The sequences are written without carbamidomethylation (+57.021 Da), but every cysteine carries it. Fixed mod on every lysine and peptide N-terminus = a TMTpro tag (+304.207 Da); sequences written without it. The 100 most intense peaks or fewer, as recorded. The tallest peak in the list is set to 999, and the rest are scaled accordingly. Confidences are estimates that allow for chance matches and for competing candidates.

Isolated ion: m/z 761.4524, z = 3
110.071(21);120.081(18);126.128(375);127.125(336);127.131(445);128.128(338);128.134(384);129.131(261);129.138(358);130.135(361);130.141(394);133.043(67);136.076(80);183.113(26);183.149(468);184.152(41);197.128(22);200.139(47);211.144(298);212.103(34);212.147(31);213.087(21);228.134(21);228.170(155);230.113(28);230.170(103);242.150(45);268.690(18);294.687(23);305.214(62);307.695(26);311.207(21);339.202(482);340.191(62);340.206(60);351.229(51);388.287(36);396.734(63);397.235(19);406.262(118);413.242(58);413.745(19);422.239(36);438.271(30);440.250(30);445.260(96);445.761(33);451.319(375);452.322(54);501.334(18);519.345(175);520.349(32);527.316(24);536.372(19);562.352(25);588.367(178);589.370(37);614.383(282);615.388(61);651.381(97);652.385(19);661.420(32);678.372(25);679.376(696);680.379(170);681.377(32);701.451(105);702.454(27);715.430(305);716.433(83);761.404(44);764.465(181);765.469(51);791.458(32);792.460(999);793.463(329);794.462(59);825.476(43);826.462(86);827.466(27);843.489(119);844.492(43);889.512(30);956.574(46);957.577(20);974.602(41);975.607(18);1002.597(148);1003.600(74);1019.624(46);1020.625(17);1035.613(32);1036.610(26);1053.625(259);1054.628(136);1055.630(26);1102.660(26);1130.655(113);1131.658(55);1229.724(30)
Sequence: TLCLPLQVPLQTYK - 99%
PTMs: only the fixed ones
Precursor error: -0.5 ppm
Matched intensity: 89%
Backbone bonds with an ion: 13 of 13
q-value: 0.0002
Protein: Popeye domain-containing protein 2 (POPDC2, Q9HBU9)
Protein's organism: Homo sapiens
Measured neutral mass: 2281.335 Da
Residues whose order the peaks leave open: none
Assignments:
451.319	y(1)
614.383	y(2)
307.695	y(2)(2+)
715.430	y(3)
843.489	y(4)
956.574	y(5)
1053.625	y(6)
527.316	y(6)(2+)
406.262	b(1)
519.345	b(2)
679.376	b(3)
792.460	b(4)
889.512	b(5)
1002.597	b(6)
1130.655	b(7)
1229.724	b(8)
825.476	y(4)-H2O
826.462	y(4)-NH3
413.242	y(4)-H2O(2+)
1035.613	y(6)-H2O
501.334	b(2)-H2O
651.381	a(3)
764.465	a(4)
974.602	a(6)
1102.660	a(7)
183.149	internal LP-CO
197.128	internal VP
200.139	internal QV-CO
211.144	internal LP
212.103	internal QT-H2O
228.134	internal QV
230.113	internal QT
242.150	internal LQ
339.202	internal PLQ
438.271	internal PLQV
440.250	internal PLQT
133.043	immonium C(cam)
136.076	immonium Y
305.214	whole tag
126.128	tag reporter
127.125	tag reporter
127.131	tag reporter
128.128	tag reporter
128.134	tag reporter
129.131	tag reporter
129.138	tag reporter
130.135	tag reporter
130.141	tag reporter
184.152	internal LP-CO 13C
212.147	internal LP 13C
340.206	internal PLQ 13C
413.745	y(4)-H2O(2+) 13C
452.322	y(1) 13C
520.349	b(2) 13C
615.388	y(2) 13C
652.385	a(3) 13C
680.379	b(3) 13C
681.377	b(3) 13C2
716.433	y(3) 13C
765.469	a(4) 13C
793.463	b(4) 13C
794.462	b(4) 13C2
827.466	y(4)-NH3 13C
844.492	y(4) 13C
957.577	y(5) 13C
975.607	a(6) 13C
1003.600	b(6) 13C
1036.610	y(6)-H2O 13C
1054.628	y(6) 13C
1055.630	y(6) 13C2
1131.658	b(7) 13C

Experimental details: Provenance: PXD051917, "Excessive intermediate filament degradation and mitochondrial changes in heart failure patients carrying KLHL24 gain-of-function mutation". Material from Homo sapiens was analysed. Cleaved with trypsin. Measured on Orbitrap Exploris 480 (HCD).